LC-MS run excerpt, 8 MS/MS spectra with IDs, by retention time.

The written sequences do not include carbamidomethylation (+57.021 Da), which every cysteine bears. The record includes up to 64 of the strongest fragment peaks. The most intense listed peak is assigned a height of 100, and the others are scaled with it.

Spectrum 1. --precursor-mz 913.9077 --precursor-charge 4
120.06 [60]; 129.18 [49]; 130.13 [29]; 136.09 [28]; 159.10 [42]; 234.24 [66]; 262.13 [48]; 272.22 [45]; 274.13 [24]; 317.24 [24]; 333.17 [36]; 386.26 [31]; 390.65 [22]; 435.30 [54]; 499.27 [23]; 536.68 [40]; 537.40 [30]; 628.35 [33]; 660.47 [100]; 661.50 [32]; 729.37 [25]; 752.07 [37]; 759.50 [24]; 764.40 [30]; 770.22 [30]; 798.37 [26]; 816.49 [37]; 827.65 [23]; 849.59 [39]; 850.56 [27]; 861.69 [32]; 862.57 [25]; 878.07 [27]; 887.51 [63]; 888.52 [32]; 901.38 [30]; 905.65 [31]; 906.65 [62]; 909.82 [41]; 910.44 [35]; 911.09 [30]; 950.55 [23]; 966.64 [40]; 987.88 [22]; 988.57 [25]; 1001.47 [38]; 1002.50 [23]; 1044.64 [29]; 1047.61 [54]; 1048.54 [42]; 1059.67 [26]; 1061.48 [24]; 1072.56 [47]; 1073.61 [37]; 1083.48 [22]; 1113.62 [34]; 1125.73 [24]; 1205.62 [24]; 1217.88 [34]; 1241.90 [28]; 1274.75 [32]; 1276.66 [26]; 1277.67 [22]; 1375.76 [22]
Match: RGGDIETSANAFSNDWISTKPTQDCHGGDDWSK - 0.99
Molecular formula: C153H226N46O57S
Explained intensity: 41%
Protein: Uncharacterized protein (A0A913YQI2)
Peak annotations: 234.24: y2; 764.40: y7; 901.38: y8; 1061.48: y9; 752.07: y13^2+; 966.64: y17^2+; 1059.67: y18^2+; 1217.88: y21^2+; 136.09: b3^2+; 386.26: b4; 499.27: b5; 628.35: b6; 729.37: b7; 816.49: b8; 887.51: b9; 1001.47: b10; 1072.56: b11; 861.69: b16^2+; 798.37: b8-H2O; 129.18: a1 or y1-H2O; 120.06: imm F; 159.10: imm W; 888.52: b9 isotope; 1002.50: b10 isotope; 1073.61: b11 isotope

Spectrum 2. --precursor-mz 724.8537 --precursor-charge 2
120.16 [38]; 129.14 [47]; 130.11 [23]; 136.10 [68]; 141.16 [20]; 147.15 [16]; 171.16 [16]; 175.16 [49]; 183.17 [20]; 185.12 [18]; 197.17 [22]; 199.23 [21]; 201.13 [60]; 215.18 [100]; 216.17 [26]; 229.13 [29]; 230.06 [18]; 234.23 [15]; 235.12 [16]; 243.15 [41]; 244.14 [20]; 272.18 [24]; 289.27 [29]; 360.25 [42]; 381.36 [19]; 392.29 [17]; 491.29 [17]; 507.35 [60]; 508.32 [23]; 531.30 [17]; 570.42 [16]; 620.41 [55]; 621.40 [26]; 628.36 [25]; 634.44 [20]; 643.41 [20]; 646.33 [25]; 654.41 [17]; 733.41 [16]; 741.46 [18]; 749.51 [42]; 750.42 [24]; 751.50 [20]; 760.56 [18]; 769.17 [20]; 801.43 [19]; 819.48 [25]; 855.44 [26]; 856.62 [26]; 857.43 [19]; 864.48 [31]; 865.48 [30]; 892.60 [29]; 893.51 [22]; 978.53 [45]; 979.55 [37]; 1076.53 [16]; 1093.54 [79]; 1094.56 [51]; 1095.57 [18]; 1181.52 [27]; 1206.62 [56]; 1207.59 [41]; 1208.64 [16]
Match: EILDNDELFAGGR - 0.99
Molecular formula: C62H97N17O23
Explained intensity: 47%
Protein: Reticulocalbin-3 (A0A913XEB8)
Peak annotations: 175.16: y1; 289.27: y3; 360.25: y4; 507.35: y5; 620.41: y6; 749.51: y7; 864.48: y8; 978.53: y9; 1093.54: y10; 1206.62: y11; 243.15: b2; 272.18: y3-NH3; 1076.53: y10-NH3; 215.18: a2; 801.43: a7; 120.16: imm F; 508.32: y5 isotope; 621.40: y6 isotope; 750.42: y7 isotope; 1094.56: y10 isotope; 1207.59: y11 isotope

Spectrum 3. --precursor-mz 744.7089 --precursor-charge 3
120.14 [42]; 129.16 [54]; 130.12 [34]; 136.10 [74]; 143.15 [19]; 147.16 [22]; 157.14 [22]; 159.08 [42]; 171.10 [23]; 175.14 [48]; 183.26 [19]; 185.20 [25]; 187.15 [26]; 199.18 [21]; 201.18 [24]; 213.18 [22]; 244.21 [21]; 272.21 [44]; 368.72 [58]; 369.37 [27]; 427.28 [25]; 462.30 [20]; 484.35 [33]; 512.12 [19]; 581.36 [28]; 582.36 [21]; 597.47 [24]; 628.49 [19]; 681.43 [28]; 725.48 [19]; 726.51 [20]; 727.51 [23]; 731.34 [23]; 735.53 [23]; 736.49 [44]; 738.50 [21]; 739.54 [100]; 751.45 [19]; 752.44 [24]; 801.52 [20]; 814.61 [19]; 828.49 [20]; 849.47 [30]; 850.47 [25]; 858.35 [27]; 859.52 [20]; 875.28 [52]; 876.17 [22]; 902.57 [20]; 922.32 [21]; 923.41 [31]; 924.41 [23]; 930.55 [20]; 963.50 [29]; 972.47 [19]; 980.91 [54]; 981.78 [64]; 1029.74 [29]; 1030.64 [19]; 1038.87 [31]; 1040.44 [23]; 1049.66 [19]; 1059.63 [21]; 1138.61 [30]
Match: RDPDLWASVLVEDNQYRR - 0.99
Molecular formula: C97H150N30O31
Explained intensity: 39%
Protein: Clathrin heavy chain (A0A913Y4L1)
Peak annotations: 175.14: y1; 736.49: y5; 368.72: y5^2+; 725.48: y12^2+; 875.28: y14^2+; 980.91: y16^2+; 1038.87: y17^2+; 272.21: b2; 369.37: b3; 185.20: b3^2+; 484.35: b4; 597.47: b5; 1040.44: b9; 963.50: y7-NH3; 129.16: a1; 244.21: a2; 1029.74: b17^2+ or y17-H2O^2+; 136.10: imm Y; 159.08: imm W

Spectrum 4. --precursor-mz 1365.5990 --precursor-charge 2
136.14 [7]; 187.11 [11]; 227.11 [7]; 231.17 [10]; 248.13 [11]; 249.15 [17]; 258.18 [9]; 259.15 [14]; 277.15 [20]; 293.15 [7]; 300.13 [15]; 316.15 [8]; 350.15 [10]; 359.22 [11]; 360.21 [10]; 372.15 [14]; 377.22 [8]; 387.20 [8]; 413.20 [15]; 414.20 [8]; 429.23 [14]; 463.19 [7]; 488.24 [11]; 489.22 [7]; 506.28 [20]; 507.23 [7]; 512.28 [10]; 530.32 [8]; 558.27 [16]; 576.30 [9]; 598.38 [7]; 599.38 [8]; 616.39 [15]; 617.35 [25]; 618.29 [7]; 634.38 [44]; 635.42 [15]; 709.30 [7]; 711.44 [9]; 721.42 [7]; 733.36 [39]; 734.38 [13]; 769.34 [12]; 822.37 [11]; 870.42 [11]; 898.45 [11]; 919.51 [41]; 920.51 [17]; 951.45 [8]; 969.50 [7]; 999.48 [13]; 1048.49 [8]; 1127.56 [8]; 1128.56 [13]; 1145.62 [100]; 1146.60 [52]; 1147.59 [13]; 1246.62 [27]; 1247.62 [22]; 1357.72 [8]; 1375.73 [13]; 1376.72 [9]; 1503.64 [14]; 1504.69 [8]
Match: EFLGEYTEEEGAETPEWVQEETK - 0.99
Molecular formula: C120H172N26O47
Explained intensity: 77%
Protein: Reticulocalbin-3 (A0A913Y6S9)
Peak annotations: 248.13: y2; 377.22: y3; 506.28: y4; 634.38: y5; 733.36: y6; 919.51: y7; 1048.49: y8; 1145.62: y9; 1246.62: y10; 1375.73: y11; 1503.64: y13; 277.15: b2; 576.30: b5; 969.50: b8; 231.17: y2-NH3; 359.22: y3-H2O; 488.24: y4-H2O; 616.39: y5-H2O; 617.35: y5-NH3; 1127.56: y9-H2O; 1128.56: y9-NH3; 1357.72: y11-H2O; 259.15: b2-H2O; 372.15: b3-H2O; 429.23: b4-H2O; 558.27: b5-H2O; 721.42: b6-H2O; 822.37: b7-H2O; 951.45: b8-H2O; 249.15: a2; 711.44: a6; 136.14: imm Y; 507.23: y4 isotope; 618.29: y5-NH3 isotope; 635.42: y5 isotope; 734.38: y6 isotope; 920.51: y7 isotope; 1146.60: y9 isotope; 1247.62: y10 isotope; 1376.72: y11 isotope; 1504.69: y13 isotope

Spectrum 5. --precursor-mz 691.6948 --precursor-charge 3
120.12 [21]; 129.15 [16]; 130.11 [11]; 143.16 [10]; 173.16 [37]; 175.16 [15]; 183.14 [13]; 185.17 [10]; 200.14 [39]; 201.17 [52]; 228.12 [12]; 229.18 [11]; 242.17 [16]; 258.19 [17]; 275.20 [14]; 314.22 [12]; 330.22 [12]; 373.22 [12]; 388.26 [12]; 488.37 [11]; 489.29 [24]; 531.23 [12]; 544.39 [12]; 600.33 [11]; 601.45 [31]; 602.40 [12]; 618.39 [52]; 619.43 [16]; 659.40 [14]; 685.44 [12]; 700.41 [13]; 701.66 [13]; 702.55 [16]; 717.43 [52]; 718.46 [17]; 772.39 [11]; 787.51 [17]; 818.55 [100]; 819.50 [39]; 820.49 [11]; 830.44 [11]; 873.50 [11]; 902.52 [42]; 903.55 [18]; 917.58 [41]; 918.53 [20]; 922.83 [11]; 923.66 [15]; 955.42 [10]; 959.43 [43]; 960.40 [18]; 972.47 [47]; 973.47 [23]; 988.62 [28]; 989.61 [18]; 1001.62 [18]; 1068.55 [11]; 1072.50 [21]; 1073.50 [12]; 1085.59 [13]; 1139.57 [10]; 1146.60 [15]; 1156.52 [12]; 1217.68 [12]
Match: SLLQNEGDDLAVTVETLQK - 0.99
Molecular formula: C88H149N23O34
Explained intensity: 53%
Peak annotations: 275.20: y2; 388.26: y3; 489.29: y4; 618.39: y5; 717.43: y6; 818.55: y7; 917.58: y8; 988.62: y9; 201.17: b2; 314.22: b3; 685.44: b6; 972.47: b9; 1085.59: b10; 1156.52: b11; 129.15: y1-H2O; 258.19: y2-NH3; 700.41: y6-NH3; 183.14: b2-H2O; 173.16: a2; 619.43: y5 isotope; 718.46: y6 isotope; 819.50: y7 isotope; 918.53: y8 isotope; 973.47: b9 isotope; 989.61: y9 isotope

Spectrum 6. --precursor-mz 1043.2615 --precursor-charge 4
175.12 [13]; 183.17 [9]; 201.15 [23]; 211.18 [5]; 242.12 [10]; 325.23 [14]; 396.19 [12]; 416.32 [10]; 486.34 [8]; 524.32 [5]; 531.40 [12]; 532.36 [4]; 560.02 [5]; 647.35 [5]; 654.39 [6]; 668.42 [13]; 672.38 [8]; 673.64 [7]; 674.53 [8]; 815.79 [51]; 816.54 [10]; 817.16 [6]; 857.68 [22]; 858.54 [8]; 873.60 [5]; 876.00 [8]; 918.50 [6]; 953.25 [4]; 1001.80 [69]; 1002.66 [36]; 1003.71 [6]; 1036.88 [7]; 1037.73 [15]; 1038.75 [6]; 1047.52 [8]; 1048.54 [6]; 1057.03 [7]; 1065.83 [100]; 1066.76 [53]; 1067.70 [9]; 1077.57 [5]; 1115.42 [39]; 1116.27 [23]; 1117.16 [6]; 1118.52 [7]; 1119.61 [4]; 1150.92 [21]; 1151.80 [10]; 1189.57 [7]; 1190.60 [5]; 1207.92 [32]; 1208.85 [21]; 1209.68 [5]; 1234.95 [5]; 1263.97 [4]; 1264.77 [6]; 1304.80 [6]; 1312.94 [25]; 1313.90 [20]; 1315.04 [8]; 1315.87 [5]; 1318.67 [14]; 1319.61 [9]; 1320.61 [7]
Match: DIPGSPFSVM[+15.9949]VEAAEPINAVGAPCDGILPGRFNEDDLKR - 0.85 or none of these - 0.15
Molecular formula: C181H285N49O60S2
Explained intensity: 48%
Protein: Calponin-homology (CH) domain-containing protein (A0A913WYH0)
Peak annotations: 175.12: y1; 416.32: y3; 531.40: y4; 815.79: y14^2+; 953.25: y16^2+; 1001.80: y17^2+; 1065.83: y19^2+; 1115.42: y20^2+; 1150.92: y21^2+; 1207.92: y22^2+; 1312.94: y24^2+; 1047.52: b10; 211.18: b2-H2O; 201.15: a2; 1318.67: a13; 532.36: y4 isotope; 1048.54: b10 isotope

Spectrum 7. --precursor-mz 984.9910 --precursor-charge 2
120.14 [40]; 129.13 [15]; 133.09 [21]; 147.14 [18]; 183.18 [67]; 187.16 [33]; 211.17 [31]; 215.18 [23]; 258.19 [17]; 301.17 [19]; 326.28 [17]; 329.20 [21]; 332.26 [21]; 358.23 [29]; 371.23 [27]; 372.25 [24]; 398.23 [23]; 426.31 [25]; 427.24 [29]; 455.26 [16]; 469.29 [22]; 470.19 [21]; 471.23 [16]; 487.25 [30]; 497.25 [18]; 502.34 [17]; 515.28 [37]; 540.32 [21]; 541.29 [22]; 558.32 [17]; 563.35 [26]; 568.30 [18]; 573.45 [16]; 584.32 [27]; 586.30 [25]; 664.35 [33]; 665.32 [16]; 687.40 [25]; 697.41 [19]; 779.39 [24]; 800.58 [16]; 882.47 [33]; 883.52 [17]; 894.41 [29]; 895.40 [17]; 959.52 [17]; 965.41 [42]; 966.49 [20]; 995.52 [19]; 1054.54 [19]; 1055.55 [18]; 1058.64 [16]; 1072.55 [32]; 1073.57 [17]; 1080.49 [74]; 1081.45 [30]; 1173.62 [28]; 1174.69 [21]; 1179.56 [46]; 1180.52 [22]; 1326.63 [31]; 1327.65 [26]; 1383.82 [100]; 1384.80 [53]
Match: DVGGDAAPIDEELNAILEK - 0.99
Molecular formula: C84H137N21O33
Explained intensity: 37%
Protein: Dystonin-like (A0A913WYD5)
Peak annotations: 147.14: y1; 502.34: y4; 573.45: y5; 687.40: y6; 800.58: y7; 1058.64: y9; 1173.62: y10; 1383.82: y12; 215.18: b2; 329.20: b4; 515.28: b6; 586.30: b7; 129.13: y1-H2O; 258.19: y2-H2O; 371.23: y3-H2O; 426.31: b5-H2O; 497.25: b6-H2O; 568.30: b7-H2O; 187.16: a2; 301.17: a4; 487.25: a6; 558.32: a7; 1174.69: y10 isotope; 1384.80: y12 isotope

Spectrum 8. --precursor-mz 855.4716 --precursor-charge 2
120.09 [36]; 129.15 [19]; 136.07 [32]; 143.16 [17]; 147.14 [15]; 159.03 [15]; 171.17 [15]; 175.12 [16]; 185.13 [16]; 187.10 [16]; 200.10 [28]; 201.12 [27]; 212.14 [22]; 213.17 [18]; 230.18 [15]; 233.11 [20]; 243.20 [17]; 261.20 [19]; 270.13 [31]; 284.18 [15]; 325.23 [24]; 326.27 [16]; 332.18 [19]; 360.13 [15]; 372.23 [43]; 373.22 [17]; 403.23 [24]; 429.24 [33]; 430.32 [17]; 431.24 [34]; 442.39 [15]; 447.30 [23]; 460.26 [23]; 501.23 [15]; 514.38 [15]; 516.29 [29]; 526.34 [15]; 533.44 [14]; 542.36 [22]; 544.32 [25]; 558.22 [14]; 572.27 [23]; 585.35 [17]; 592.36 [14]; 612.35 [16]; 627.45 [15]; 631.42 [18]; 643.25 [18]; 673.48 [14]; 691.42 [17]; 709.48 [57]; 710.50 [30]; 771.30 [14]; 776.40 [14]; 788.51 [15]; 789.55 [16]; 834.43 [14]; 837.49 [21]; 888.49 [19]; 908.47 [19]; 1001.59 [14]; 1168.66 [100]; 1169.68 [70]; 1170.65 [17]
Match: [-17.0265]-QFLGIPYAQPPVGALR - 0.99
Molecular formula: C82H124N20O20
Explained intensity: 40%
Peak annotations: 175.12: y1; 612.35: y6; 709.48: y7; 837.49: y8; 908.47: y9; 1168.66: y11; 372.23: b3; 429.24: b4; 542.36: b5; 1001.59: b9; 270.13: y2-H2O; 691.42: y7-H2O; 514.38: a5; 120.09: imm F; 136.07: imm Y; 710.50: y7 isotope; 1169.68: y11 isotope

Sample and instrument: The sample originates from Exaiptasia diaphana. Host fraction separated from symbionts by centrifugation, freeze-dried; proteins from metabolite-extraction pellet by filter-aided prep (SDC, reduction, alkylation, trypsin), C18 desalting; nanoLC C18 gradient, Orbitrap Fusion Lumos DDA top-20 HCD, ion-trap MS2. Sample conditions: material: host tissue fraction (symbionts removed). The proteins had been digested by trypsin. Acquisition: HCD on Orbitrap Fusion Lumos. The fragment scans are low resolution (about ±0.5 m/z).